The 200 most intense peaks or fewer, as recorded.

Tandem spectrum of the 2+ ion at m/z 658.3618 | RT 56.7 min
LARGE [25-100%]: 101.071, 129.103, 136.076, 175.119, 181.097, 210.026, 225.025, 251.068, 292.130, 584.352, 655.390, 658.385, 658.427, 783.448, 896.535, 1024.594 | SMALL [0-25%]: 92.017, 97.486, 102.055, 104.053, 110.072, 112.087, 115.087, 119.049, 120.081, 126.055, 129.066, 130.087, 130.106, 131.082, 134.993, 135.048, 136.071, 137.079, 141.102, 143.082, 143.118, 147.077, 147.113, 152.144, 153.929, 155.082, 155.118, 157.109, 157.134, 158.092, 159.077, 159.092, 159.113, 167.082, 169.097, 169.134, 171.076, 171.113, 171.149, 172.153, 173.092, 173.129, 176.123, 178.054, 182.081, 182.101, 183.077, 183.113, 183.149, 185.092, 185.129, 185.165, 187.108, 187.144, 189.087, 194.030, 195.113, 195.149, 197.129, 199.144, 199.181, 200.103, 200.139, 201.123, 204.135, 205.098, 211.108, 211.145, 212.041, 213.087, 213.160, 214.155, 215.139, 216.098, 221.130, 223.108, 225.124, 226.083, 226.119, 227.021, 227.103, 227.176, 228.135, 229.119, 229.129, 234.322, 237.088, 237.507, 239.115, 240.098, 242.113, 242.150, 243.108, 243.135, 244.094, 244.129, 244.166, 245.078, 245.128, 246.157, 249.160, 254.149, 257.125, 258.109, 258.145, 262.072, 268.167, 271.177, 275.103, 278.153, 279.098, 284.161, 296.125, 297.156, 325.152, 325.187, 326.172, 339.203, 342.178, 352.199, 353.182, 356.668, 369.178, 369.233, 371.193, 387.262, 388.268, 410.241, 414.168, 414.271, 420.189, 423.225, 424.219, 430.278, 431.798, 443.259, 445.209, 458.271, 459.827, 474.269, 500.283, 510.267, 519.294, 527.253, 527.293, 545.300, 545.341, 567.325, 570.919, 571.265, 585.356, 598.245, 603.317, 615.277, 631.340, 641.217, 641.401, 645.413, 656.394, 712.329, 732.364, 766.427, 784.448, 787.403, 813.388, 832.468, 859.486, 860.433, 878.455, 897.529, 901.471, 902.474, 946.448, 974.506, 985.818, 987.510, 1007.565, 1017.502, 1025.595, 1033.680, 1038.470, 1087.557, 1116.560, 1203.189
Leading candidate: YQQLQAPLQAR [confident, 99%]
Mods: none
Theoretical neutral mass: 1314.7044 Da
Precursor mass error: +3.5 ppm
Intensity explained: 27%
Backbone bonds with an ion: 7 of 10
Observed mass: 1314.709 Da
Fragment annotation:
ion	m/z
y1	175.119
y2	246.157
y5	584.352
y6	655.390
y7	783.448
y8	896.535
y9	1024.594
b2	292.130
b3	420.189
b6	732.364
y1-H2O	157.109
y1-NH3	158.092
y2-NH3	229.129
y5-NH3	567.325
y7-NH3	766.427
y9-NH3	1007.565
b2-NH3	275.103
internal QAP	297.156
internal PLQ	339.203
internal LQAP	410.241
immonium Q	101.071
immonium R-NH3	112.087
immonium Y	136.076
immonium Y iso1	137.079
y1 iso1	176.123
y5 iso1	585.356
y6 iso1	656.394
y7 iso1	784.448
y9 iso1	1025.595

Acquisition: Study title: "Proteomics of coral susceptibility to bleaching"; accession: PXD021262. Sample details: organism: Montipora capitata; material: coral tissue and skeletal matrix. Proteins were cut into peptides with trypsin. Fragmentation was carried out by HCD, with Q Exactive as the instrument.